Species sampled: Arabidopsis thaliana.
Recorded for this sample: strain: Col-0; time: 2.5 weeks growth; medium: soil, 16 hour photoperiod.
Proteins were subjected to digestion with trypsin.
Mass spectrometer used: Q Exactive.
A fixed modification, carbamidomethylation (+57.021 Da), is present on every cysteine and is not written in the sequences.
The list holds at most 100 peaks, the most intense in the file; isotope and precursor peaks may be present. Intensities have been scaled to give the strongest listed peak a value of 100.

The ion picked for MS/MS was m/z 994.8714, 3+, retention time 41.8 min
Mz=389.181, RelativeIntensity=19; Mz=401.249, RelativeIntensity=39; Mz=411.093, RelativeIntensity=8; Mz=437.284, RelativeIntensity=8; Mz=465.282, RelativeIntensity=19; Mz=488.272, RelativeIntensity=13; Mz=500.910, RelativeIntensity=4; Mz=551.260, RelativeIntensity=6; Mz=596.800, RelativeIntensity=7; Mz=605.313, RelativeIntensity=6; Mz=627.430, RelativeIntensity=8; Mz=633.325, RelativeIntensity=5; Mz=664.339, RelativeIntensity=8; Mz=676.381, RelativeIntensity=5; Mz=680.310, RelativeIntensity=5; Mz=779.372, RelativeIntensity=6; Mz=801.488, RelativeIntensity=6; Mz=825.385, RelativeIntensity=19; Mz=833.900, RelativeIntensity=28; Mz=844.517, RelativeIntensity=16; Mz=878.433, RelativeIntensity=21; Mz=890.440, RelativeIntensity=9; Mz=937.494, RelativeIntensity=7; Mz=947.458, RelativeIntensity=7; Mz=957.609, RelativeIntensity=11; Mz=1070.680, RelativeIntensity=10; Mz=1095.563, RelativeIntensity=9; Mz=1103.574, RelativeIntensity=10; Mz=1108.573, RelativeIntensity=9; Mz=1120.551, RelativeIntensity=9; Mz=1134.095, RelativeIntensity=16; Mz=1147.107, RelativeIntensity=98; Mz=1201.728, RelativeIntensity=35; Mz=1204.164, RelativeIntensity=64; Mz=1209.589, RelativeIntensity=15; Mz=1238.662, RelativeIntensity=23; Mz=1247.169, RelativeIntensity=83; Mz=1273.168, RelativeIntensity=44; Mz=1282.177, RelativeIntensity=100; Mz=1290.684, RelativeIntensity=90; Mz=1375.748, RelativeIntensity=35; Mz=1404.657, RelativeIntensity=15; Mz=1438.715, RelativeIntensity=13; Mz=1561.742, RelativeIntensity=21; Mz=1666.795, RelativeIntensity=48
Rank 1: unknown
Neutral mass: 2981.592 Da